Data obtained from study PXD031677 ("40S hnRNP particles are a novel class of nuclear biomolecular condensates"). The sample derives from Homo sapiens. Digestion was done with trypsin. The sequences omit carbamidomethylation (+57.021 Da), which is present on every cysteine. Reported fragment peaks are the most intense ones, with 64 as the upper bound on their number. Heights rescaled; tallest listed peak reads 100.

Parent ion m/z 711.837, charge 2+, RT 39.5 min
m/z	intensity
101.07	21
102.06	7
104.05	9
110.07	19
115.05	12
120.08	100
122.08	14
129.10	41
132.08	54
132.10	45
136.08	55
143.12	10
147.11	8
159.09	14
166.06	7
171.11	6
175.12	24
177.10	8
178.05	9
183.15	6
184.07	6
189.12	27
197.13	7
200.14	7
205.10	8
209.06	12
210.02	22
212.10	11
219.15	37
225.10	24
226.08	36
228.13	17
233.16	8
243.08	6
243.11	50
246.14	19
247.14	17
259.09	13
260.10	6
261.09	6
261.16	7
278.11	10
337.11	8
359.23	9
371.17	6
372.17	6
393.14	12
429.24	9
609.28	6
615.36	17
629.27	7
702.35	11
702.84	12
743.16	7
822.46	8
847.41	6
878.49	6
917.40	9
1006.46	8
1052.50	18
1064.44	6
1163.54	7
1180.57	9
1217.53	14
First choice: NQQDDGKMFIGGL
Est. probability: 99%
Modifications: none
Molecular formula: C60H95N17O21S
Source protein: Heterogeneous nuclear ribonucleoprotein D-like (HNRNPDL, O14979)
Protein positions: 143-155
Peptide ends: one end was not made by the enzyme
Residues whose order the peaks leave open: N1-Q2, G6-F9
Assigned peaks:
101.07 → imm(Q)
104.05 → imm(M)
120.08 → imm(F)
132.10 → y1+
171.11 → y2-H2O+
189.12 → y2+
225.10 → b2-H2O+
226.08 → b2-NH3+
228.13 → y3-H2O+
243.11 → b2+
246.14 → y3+
359.23 → y4+
371.17 → b3+
822.46 → y8+
1052.50 → y10+
1064.44 → b9+
1163.54 → y11-NH3+
1180.57 → y11+
1217.53 → b11-NH3+